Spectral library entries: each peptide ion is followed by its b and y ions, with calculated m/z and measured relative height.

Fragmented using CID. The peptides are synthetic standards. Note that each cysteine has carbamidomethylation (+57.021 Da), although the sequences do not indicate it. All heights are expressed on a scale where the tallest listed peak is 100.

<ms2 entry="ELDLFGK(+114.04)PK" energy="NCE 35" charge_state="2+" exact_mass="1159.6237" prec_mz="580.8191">
<moz>243.134 244.166 358.161 402.242 459.756 471.245 486.303 516.298 543.325 618.313 675.335 690.393 803.477 917.473 918.504</moz>
<rel>3.00 20.00 9.00 4.00 7.00 6.00 12.00 3.00 100.00 12.00 4.00 68.99 11.00 12.00 24.00</rel>
<assignment>"b2" "y2" "b3" "y6^2" "y7^2" "b4" "y3" "y8^2" "y4" "b5" "b6" "y5" "y6" "b7" "y7"</assignment>
</ms2>

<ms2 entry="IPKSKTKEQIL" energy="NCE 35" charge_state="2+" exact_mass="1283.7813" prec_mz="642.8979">
<moz>211.144 245.186 339.239 366.219 456.779 502.287 520.809 537.830 554.366 577.351 586.356 630.382 731.430 783.509 859.525 912.551 946.557 1040.610 1074.652</moz>
<rel>3.00 1.00 14.00 3.00 1.00 2.00 37.01 35.01 10.00 100.00 89.01 4.00 9.00 2.00 4.00 2.00 11.00 4.00 6.00</rel>
<assignment>"b2" "y2" "b3" "y6^2" "b8^2" "y4" "b9^2" "y9^2" "b5" "b10^2" "y10^2" "y5" "y6" "b7" "y7" "b8" "y8" "b9" "y9"</assignment>
</ms2>

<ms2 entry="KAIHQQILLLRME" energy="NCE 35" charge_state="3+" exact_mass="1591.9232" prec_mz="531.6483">
<moz>279.101 289.674 313.223 331.189 353.703 387.731 410.245 435.202 444.273 450.282 466.787 508.302 523.329 548.286 572.331 578.341 579.872 640.861 657.922 661.370 697.403 706.399 723.442 732.921 774.454 819.484 887.538 932.568 1015.597</moz>
<rel>3.00 6.00 2.00 9.00 22.00 21.00 91.02 20.00 13.00 18.99 62.99 3.00 26.00 64.99 9.00 7.00 10.00 8.00 16.00 100.00 9.00 12.00 35.01 26.00 79.98 13.00 14.00 4.00 2.00</rel>
<assignment>"y2" "b5^2" "b3" "y5^2" "b6^2" "y6^2" "b7^2" "y3" "y7^2" "b4" "b8^2" "y8^2" "b9^2" "y4" "y9^2" "b5" "b10^2" "y10^2" "b11^2" "y5" "y11^2" "b6" "b12^2" "y12^2" "y6" "b7" "y7" "b8" "y8"</assignment>
</ms2>

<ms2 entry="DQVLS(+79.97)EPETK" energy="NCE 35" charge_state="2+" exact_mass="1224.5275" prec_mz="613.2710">
<moz>244.093 248.160 343.161 377.203 385.652 442.194 456.245 474.256 491.728 555.758 603.298 623.244 752.286 770.297 849.339 883.381 978.382 982.449 1079.429</moz>
<rel>73.00 9.00 66.02 1.00 5.00 6.00 35.01 68.02 52.00 28.00 100.00 3.00 8.00 68.99 2.00 73.00 3.00 66.02 6.00</rel>
<assignment>"b2" "y2" "b3" "y3" "y6^2" "y7^2" "b4" "y4" "y8^2" "y9^2" "y5" "b5" "b6" "y6" "b7" "y7" "b8" "y8" "b9"</assignment>
</ms2>

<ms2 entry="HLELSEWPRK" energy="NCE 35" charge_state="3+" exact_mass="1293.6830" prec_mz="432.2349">
<moz>147.113 200.637 251.150 290.658 293.677 303.214 358.198 380.193 400.267 401.714 448.219 458.256 493.277 522.777 574.796 579.319 580.309 586.346 709.352 715.389 802.421 895.431 915.505</moz>
<rel>1.00 8.00 17.00 2.00 49.00 3.00 2.00 8.00 100.00 26.00 3.00 17.00 18.01 18.01 13.00 41.99 16.00 32.01 58.98 7.00 3.00 2.00 1.00</rel>
<assignment>"y1" "y3^2" "b2" "b5^2" "y4^2" "y2" "y5^2" "b3" "y3" "y6^2" "b7^2" "y7^2" "b4" "y8^2" "b9^2" "y9^2" "b5" "y4" "b6" "y5" "y6" "b7" "y7"</assignment>
</ms2>

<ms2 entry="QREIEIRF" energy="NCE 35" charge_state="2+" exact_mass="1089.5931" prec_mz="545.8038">
<moz>166.086 285.167 322.187 414.210 435.271 463.264 527.294 656.336 677.398 769.420 806.441</moz>
<rel>3.03 3.03 1.52 10.61 84.86 33.33 16.66 100.00 10.61 10.61 4.54</rel>
<assignment>"y1" "b2" "y2" "b3" "y3" "b7^2" "b4" "b5" "y5" "b6" "y6"</assignment>
</ms2>

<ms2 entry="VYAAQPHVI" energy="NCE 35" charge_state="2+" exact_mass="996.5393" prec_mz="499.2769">
<moz>263.139 334.176 368.229 384.195 405.213 433.730 449.743 465.282 533.272 593.341 664.378 735.415 767.383 866.452 898.478</moz>
<rel>37.01 18.99 5.00 2.00 12.00 28.00 12.00 56.98 30.00 13.00 22.00 100.00 1.00 1.00 4.00</rel>
<assignment>"b2" "b3" "y3" "b7^2" "b4" "b8^2" "y8^2" "y4" "b5" "y5" "y6" "y7" "b7" "b8" "y8"</assignment>
</ms2>

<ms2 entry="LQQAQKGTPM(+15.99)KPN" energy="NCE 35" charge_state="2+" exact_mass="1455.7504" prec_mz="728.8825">
<moz>230.114 358.208 441.246 569.304 602.297 614.329 662.856 672.340 697.399 703.344 754.421 760.366 855.468 888.461 1087.556 1099.556 1215.615 1227.651</moz>
<rel>4.00 3.00 2.00 1.00 16.00 6.00 7.00 2.00 100.00 5.00 2.00 6.00 22.00 3.00 7.00 2.00 3.00 7.00</rel>
<assignment>"y2" "y3" "b4" "b5" "y5" "b11^2" "b12^2" "y12^2" "b6" "y6" "b7" "y7" "b8" "y8" "y10" "b10" "y11" "b11"</assignment>
</ms2>

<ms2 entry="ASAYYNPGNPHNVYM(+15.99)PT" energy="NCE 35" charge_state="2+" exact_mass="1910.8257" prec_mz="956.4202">
<moz>364.154 487.724 527.217 556.240 586.760 621.782 626.285 643.781 670.283 678.804 693.315 740.328 760.335 767.336 774.847 824.357 841.867 848.365 877.387 896.891 920.902 938.400 974.440 1088.483 1145.504 1172.512 1242.557 1356.600 1385.623 1519.663 1548.687 1695.722</moz>
<rel>2.08 6.25 4.17 1.04 34.38 7.29 4.17 5.21 13.54 7.29 2.08 19.79 5.21 5.21 4.17 12.50 14.59 35.42 11.46 83.35 5.21 100.00 22.91 6.25 4.17 3.12 41.67 14.59 12.50 4.17 10.42 18.75</rel>
<assignment>"y3" "y8^2" "y4" "b5" "b11^2" "y11^2" "y5" "b12^2" "b6" "y12^2" "b13^2" "y6" "y13^2" "b7" "b14^2" "b8" "y14^2" "b15^2" "y7" "b16^2" "y16^2" "b9" "y8" "y9" "y10" "b11" "y11" "y12" "b13" "y13" "b14" "b15"</assignment>
</ms2>

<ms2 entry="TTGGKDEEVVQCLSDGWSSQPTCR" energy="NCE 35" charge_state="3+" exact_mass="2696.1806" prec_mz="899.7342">
<moz>335.150 409.680 508.748 533.250 560.267 652.793 661.309 689.310 697.312 709.335 748.341 752.851 777.327 810.365 818.353 835.373 838.875 841.357 890.891 917.421 931.915 975.431 1016.490 1018.947 1021.452 1069.468 1078.474 1082.976 1131.503 1144.548 1182.026 1193.500 1219.539 1248.050 1262.042 1280.532 1304.579 1393.616 1417.663 1553.647</moz>
<rel>3.00 2.00 1.00 100.00 2.00 4.00 14.00 2.00 2.00 5.00 23.00 5.00 5.00 10.00 4.00 37.99 4.00 9.00 11.00 9.00 17.00 13.00 13.00 8.00 8.00 2.00 11.00 83.01 1.00 6.00 3.00 4.00 1.00 2.00 4.00 6.00 2.00 1.00 3.00 2.00</rel>
<assignment>"y2" "b8^2" "b10^2" "y4" "b6" "b12^2" "y5" "b7" "y12^2" "b13^2" "y6" "b14^2" "y13^2" "b15^2" "b8" "y7" "b16^2" "y14^2" "y15^2" "b9" "b17^2" "b18^2" "b10" "b19^2" "y8" "y18^2" "y9" "b20^2" "b21^2" "b11" "b22^2" "y10" "y21^2" "y22^2" "b23^2" "y11" "b12" "y12" "b13" "y13"</assignment>
</ms2>